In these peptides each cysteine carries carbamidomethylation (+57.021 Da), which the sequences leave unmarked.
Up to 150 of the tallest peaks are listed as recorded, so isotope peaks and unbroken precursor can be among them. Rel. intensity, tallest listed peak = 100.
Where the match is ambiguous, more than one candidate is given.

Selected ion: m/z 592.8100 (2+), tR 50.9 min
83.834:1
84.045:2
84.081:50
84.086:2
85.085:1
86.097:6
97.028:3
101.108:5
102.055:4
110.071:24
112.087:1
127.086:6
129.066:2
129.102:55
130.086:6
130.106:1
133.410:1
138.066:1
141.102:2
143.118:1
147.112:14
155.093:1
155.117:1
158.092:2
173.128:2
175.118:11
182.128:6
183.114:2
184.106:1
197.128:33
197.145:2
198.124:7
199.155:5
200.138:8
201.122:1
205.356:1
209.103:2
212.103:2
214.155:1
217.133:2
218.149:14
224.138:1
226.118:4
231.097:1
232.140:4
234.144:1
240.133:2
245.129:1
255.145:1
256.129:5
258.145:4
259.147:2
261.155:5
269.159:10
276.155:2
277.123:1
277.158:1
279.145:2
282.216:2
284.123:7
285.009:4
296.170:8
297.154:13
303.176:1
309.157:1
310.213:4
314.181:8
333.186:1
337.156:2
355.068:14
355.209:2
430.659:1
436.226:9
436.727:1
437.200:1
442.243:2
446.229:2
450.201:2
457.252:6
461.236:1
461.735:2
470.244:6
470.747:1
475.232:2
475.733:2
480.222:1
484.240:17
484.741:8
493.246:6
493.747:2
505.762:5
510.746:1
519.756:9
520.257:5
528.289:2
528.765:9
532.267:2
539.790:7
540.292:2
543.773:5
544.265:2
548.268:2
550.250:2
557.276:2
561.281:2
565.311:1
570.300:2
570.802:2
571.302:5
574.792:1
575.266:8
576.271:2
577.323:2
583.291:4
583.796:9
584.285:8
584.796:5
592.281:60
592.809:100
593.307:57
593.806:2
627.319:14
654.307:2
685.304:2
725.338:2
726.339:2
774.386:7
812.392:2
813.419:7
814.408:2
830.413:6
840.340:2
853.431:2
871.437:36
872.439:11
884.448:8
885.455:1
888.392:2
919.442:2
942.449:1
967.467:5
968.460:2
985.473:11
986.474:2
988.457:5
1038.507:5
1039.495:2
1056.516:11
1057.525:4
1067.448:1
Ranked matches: {"KANPFGGASHAK": "99%"}
Molecular formula: C52H81N17O15
Theoretical neutral mass: 1183.6098 Da
Matched intensity: 60%
Bond coverage: 10 of 11
Source protein: Small ribosomal subunit protein uS12 (RPS23, P62266)
Position in protein: 37-48
Observed mass: 1183.605 Da
Stretches of unproven order: G7-A8
Identified fragments:
147.11 → y1
218.15 → y2
355.21 → y3
442.24 → y4
570.30 → y6
627.32 → y7
774.39 → y8
871.44 → y9
436.23 → y9²⁺
985.47 → y10
493.25 → y10²⁺
1056.52 → y11
528.77 → y11²⁺
200.14 → b2
314.18 → b3
830.41 → b9
967.47 → b10
484.24 → b10²⁺
1038.51 → b11
519.76 → b11²⁺
129.10 → y1-H2O
130.09 → y1-NH3
201.12 → y2-NH3
853.43 → y9-H2O
1039.50 → y11-NH3
182.13 → b2-H2O
183.11 → b2-NH3
296.17 → b3-H2O
297.15 → b3-NH3
812.39 → b9-H2O
475.23 → b10-H2O²⁺
510.75 → b11-H2O²⁺
101.11 → a1
592.81 → p²⁺
129.07 → int GA
184.11 → int NP-CO
209.10 → int HA
212.10 → int NP
217.13 → int PF-CO
245.13 → int PF
84.08 → Imm-K-NH3
110.07 → Imm-H
85.09 → Imm-K-NH3 M+1
130.11 → y1-H2O M+1
436.73 → y9²⁺ M+1
475.73 → b10-H2O²⁺ M+1
484.74 → b10²⁺ M+1
493.75 → y10²⁺ M+1
520.26 → b11²⁺ M+1
593.31 → p²⁺ M+1
593.81 → p²⁺ M+2
872.44 → y9 M+1
986.47 → y10 M+1
1057.53 → y11 M+1

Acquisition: In terms of species, the sample is from Homo sapiens. Sample conditions: material: glioblastoma cell line cells. The method of fragmentation was HCD.